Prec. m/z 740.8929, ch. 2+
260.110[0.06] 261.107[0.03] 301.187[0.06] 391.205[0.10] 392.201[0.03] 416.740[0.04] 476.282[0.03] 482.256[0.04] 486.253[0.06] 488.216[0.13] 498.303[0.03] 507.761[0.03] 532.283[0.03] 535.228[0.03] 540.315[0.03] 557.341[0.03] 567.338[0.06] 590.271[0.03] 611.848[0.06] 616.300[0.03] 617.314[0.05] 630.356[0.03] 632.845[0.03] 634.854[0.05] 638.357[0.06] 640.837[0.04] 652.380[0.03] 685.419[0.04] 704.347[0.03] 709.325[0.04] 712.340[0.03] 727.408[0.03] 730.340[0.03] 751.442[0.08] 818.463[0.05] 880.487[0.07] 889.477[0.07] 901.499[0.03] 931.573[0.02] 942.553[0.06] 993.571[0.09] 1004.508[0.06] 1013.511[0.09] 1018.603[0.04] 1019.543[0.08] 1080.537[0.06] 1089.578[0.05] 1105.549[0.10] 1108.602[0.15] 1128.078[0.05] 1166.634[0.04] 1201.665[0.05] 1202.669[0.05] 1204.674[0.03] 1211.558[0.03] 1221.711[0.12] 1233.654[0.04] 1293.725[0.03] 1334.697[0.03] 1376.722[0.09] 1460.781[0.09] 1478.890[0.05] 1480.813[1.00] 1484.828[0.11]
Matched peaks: b2 (260.11), b4 (488.22), y5 (638.36), b6-18 (712.34), b6 (730.34), y6 (751.44), y7 (880.49), y8 (993.57), y9 (1108.60), y10-17 (1204.67), b11 (1334.70)
Interpretation: [+57.0215]-MALDIEIATYRK
Confidence: possible
Alternatives: M[+57.0215]ALDIEIATYRK [unlikely]
Observed mass: 1479.771 Da

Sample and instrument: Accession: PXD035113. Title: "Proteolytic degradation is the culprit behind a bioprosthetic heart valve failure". The sample was sourced from Homo sapiens. The proteins underwent trypsin digestion. Acquisition instrument: maXis.